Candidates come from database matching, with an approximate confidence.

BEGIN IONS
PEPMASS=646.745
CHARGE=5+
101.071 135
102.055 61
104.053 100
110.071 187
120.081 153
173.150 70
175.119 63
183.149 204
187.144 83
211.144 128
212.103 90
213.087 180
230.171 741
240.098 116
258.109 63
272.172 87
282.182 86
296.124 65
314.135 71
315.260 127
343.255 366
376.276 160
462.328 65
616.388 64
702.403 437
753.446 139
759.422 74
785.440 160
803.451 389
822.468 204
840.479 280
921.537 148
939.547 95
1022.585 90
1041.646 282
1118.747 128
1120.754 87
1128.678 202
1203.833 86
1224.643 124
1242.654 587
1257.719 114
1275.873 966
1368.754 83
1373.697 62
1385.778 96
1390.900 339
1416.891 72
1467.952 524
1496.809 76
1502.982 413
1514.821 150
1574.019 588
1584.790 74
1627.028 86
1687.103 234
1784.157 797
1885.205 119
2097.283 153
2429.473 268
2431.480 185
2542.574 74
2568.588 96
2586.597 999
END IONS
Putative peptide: (tmt)-SVISHSVTSDMQTIEQESPIMAK(tmt)PR
ID confidence: very high
Alternatives: none
Matched intensity: 32%
Bond coverage: 13 of 24
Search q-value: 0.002
From protein: ADP-ribosylation factor GTPase-activating protein 3 (ARFGAP3, Q9NP61)
Position in protein: 314-338
Organism: Homo sapiens
Peaks accounted for: immonium Q 101.07 | immonium E 102.06 | immonium M 104.05 | immonium H 110.07 | y1 175.12 | intact tag 230.17 | y2 272.17 | int. ESP-H2O 296.12 | int. ESP 314.14 | b4 616.39 | b5 753.45 | b6-H2O 822.47 | b6 840.48 | b7-H2O 921.54 | b7 939.55 | b8-H2O 1022.59 | y7 1041.65 | y8 1128.68 | b10-H2O 1224.64 | b10 1242.65 | y9 1257.72 | y10-NH3 1368.75 | b11 1373.70 | y10 1385.78 | y11-H2O 1496.81 | y11 1514.82 | b13-H2O 1584.79

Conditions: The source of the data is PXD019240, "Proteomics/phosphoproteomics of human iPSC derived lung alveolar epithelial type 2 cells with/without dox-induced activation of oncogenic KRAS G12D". organism=Homo sapiens. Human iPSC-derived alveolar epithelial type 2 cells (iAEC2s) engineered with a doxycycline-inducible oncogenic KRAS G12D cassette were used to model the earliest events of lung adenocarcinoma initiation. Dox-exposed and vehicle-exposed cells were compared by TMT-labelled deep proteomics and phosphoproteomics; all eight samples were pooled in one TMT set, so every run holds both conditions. The sample: strain: iPSC line with NKX2-1 GFP and SFTPC tdTomato reporters; material: iPSC-derived alveolar epithelial type 2 cells; genotype: doxycycline-inducible KRAS G12D in AAVS1; extract: whole proteome; tmt mix: doxycycline vs vehicle. The proteins had been digested by trypsin. Source instrument: Q Exactive HF-X. Fragment peaks have been charge-reduced to 1+ wherever their charge could be determined.